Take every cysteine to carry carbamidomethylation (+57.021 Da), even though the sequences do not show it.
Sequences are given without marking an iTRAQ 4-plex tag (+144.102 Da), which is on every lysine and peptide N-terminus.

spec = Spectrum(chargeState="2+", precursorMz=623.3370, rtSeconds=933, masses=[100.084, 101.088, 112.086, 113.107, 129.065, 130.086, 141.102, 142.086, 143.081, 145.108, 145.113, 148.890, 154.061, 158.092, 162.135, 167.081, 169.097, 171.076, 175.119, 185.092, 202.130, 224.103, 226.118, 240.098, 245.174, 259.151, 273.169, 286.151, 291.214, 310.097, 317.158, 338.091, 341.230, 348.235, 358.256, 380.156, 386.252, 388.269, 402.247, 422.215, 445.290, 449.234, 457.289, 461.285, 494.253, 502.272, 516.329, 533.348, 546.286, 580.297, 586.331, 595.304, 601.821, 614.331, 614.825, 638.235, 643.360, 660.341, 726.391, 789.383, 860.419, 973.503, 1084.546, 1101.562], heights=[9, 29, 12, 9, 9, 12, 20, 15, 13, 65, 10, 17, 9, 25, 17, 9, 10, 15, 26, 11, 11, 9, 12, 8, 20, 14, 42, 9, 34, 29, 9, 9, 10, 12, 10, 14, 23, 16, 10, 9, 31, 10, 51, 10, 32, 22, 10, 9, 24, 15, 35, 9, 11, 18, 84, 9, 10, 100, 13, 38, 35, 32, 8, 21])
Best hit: QLAEGTAQQR
Est. probability: 99%
Matched intensity: 51%
Cleavages seen: 6 of 9
Protein: Plectin (PLEC, Q15149)
Position in protein: 1836-1845
Taxon: Homo sapiens
Neutral mass: 1244.659 Da
Peaks accounted for: 112.086 = imm(R-NH3), 145.108 = tag ion, 158.092 = y1-NH3, 175.119 = y1, 245.174 = a1, 273.169 = b1, 286.151 = y2-NH3, 358.256 = a2, 386.252 = b2, 457.289 = b3, 502.272 = y4, 586.331 = b4, 614.331 = precursor-H2O^2, 614.825 = precursor-NH3^2, 660.341 = y6, 726.391 = b6-H2O, 789.383 = y7, 860.419 = y8, 973.503 = y9

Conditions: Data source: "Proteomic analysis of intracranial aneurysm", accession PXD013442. Organism of origin: Homo sapiens. Recorded for this sample: material: brain vessel tissue; groups in itraq mix: control and three intracranial aneurysm subgroups (pooled). Enzyme used for proteolysis: trypsin. The spectra come from LTQ Orbitrap, and fragmentation was by HCD.